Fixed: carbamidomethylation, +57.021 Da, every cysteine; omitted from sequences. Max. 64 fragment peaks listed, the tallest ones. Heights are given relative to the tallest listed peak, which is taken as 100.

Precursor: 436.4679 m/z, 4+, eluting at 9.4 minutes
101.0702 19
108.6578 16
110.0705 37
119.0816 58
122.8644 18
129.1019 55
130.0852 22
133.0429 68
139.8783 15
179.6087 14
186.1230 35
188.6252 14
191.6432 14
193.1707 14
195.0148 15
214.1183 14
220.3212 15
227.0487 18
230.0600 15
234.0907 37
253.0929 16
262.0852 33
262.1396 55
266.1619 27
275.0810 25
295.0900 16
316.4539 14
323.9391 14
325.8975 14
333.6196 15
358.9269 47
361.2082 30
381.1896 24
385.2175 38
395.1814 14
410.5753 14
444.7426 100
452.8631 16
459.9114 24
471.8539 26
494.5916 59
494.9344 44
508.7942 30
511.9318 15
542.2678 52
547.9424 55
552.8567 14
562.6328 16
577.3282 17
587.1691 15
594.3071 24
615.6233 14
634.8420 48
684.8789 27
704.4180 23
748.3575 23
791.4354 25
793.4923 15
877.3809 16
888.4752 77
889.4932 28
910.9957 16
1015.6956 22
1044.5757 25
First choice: TCNVN(+0.98)HKPSNTKVDK (confidence 70%); TCN(+0.98)VNHKPSNTKVDK (confidence 25%)
Localization is not certain.
Precursor neutral mass: 1741.842 Da
Ion assignments, assuming the first:
imm(H)	110.0705
y1-H2O	129.1019
y1-NH3	130.0852
imm(C(cam))	133.0429
a2	234.0907
b2	262.0852
y2	262.1396
y3	361.2082
int. N(+0.98)HK	381.1896
y10+++	385.2175
y8++	444.7426
y13+++	494.5916
y9++	508.7942
y14+++	547.9424
y10++	577.3282
y11++	634.8420
y7	791.4354
y8	888.4752

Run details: The sample comes from Homo sapiens. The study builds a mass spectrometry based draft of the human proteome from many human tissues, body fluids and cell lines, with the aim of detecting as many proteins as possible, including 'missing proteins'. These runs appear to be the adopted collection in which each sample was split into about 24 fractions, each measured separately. These are HCD spectra.